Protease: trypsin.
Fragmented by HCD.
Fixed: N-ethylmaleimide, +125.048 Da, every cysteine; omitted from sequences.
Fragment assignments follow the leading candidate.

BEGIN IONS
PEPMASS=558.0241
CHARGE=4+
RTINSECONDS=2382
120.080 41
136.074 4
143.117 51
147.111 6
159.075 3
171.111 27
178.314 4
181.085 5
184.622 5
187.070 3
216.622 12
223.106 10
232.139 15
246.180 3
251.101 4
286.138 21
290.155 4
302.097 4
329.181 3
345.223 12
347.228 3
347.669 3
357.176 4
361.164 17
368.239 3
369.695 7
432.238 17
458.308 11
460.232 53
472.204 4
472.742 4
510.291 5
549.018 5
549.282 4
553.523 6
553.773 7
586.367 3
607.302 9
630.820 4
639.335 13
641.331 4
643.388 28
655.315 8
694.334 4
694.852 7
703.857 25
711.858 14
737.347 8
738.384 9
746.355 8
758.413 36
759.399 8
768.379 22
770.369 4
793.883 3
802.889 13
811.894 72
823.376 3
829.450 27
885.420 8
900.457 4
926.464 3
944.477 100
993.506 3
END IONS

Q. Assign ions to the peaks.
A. 147.11 [y1], 246.18 [y2], 347.23 [y3], 510.29 [y4], 641.33 [y5], 738.38 [y6], 369.70 [y6^2+], 993.51 [y9], 639.34 [y11^2+], 703.86 [y12^2+], 768.38 [y13^2+], 811.89 [y14^2+], 885.42 [y15^2+], 361.16 [b3], 181.09 [b3^2+], 460.23 [b4], 607.30 [b5], 694.33 [b6], 347.67 [b6^2+], 823.38 [b7], 746.36 [b13^2+], 630.82 [y11-NH3^2+], 694.85 [y12-H2O^2+], 802.89 [y14-H2O^2+], 737.35 [b13-H2O^2+], 432.24 [a4], 553.52 [precursor-H2O^4+], 553.77 [precursor-NH3^4+], 159.08 [internal-GT], 120.08 [imm(F)], 136.07 [imm(Y)]

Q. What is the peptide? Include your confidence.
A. RGM[Oxidation]VFSEEQRPGTPMYTVK
Chance of being right: 99%
Probably co-isolated: AVDADGQILGR (2+, m/z 557.80): 171.11 [b2], 232.14 [y2], 286.14 [b3], 345.22 [y3], 357.18 [b4], 458.31 [y4], 472.20 [b5], 586.37 [y5], 643.39 [y6], 758.41 [y7], 770.37 [b8], 829.45 [y8], 944.48 [y9]